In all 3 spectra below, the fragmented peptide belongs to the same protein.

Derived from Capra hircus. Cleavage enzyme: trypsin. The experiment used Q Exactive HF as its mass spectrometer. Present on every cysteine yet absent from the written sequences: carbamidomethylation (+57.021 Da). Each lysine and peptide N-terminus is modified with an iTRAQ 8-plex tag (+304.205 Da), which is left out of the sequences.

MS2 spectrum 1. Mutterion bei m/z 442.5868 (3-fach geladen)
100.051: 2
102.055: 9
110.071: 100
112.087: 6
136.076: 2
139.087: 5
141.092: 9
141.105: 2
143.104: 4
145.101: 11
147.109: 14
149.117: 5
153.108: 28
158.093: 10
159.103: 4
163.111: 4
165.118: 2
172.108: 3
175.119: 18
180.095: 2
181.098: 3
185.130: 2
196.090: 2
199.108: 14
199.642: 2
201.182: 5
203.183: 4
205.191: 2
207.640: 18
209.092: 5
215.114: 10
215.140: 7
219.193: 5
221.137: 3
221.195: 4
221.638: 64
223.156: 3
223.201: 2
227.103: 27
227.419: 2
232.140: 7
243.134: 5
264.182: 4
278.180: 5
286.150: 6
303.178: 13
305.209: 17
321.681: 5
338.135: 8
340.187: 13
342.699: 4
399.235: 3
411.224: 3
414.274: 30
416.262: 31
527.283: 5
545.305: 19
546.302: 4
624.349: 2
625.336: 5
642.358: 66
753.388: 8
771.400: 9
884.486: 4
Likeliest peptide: HIEPELAGR
Estimated confidence: 99%
Fragment ions:
102.06 → immonium E
110.07 → immonium H
112.09 → immonium R-NH3
158.09 → y(1)-NH3
175.12 → y(1)
185.13 → int LA
199.11 → int EP-CO
209.09 → int EP-H2O
215.11 → y(2)-NH3
215.14 → int IE-CO
221.64 → b(1)^2+
227.10 → int EP
232.14 → y(2)
243.13 → int IE
278.18 → b(2)^2+
286.15 → y(3)-NH3
303.18 → y(3)
321.68 → y(6)^2+
340.19 → int IEP
342.70 → b(3)^2+
399.24 → y(4)-NH3
411.22 → int PELA
414.27 → a(1)
416.26 → y(4)
545.31 → y(5)
624.35 → y(6)-H2O
625.34 → y(6)-NH3
642.36 → y(6)
753.39 → y(7)-H2O
771.40 → y(7)
884.49 → y(8)

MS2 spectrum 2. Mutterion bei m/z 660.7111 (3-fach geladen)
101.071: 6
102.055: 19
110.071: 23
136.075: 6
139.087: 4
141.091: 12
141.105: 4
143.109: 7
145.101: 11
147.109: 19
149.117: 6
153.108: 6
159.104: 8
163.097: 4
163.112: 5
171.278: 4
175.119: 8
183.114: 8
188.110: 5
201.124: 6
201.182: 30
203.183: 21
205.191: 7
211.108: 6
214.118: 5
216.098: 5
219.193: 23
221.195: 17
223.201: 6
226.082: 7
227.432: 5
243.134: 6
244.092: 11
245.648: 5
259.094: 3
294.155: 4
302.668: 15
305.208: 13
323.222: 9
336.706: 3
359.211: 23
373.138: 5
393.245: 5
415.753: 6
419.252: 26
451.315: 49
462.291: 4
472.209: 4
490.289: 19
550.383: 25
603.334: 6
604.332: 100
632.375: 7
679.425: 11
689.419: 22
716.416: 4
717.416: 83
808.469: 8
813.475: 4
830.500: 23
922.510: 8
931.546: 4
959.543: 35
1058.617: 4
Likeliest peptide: NANLIEVNEEVK
Estimated confidence: 99%
Fragment ions:
102.06 → immonium E
214.12 → int VN
216.10 → int NE-CO
226.08 → int NE-H2O
243.13 → int IE
244.09 → int NE
419.25 → b(1)
451.32 → y(1)
462.29 → a(2)
490.29 → b(2)
550.38 → y(2)
604.33 → b(3)
679.43 → y(3)
689.42 → a(4)
717.42 → b(4)
808.47 → y(4)
813.48 → b(5)-NH3
830.50 → b(5)
922.51 → y(5)
931.55 → a(6)
959.54 → b(6)
1058.62 → b(7)

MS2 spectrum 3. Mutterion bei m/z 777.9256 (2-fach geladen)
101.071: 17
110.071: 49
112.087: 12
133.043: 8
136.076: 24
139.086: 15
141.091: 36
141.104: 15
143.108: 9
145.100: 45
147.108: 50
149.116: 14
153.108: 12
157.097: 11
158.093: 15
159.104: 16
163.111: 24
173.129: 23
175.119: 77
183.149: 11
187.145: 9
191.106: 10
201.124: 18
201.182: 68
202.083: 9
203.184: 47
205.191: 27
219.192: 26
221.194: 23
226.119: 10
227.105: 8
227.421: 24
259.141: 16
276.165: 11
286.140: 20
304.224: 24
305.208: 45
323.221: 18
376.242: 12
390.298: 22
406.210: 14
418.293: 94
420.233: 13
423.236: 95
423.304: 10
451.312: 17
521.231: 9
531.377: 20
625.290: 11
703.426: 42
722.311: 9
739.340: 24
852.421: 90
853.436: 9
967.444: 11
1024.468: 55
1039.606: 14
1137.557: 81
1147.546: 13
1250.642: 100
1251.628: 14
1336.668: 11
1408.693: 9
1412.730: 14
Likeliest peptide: ILGDINSDFTR
Estimated confidence: 99%
Fragment ions:
112.09 → immonium R-NH3
158.09 → y(1)-NH3
175.12 → y(1)
202.08 → int NS
259.14 → y(2)-NH3
276.17 → y(2)
286.14 → int LGD
390.30 → a(1)
406.21 → y(3)-NH3
418.29 → b(1)
423.24 → y(3)
521.23 → y(4)-NH3
531.38 → b(2)
625.29 → y(5)
703.43 → b(4)
722.31 → y(6)-NH3
739.34 → y(6)
852.42 → y(7)
967.44 → y(8)
1024.47 → y(9)
1137.56 → y(10)

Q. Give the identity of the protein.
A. CCZ1 homolog, vacuolar protein trafficking and biosis associated (CCZ1, A0A8C2PM16).

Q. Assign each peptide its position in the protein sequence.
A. HIEPELAGR (311-319), ILGDINSDFTR (467-477), NANLIEVNEEVK (512-523).

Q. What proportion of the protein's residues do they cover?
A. 6% of the sequence (32 out of 537 residues).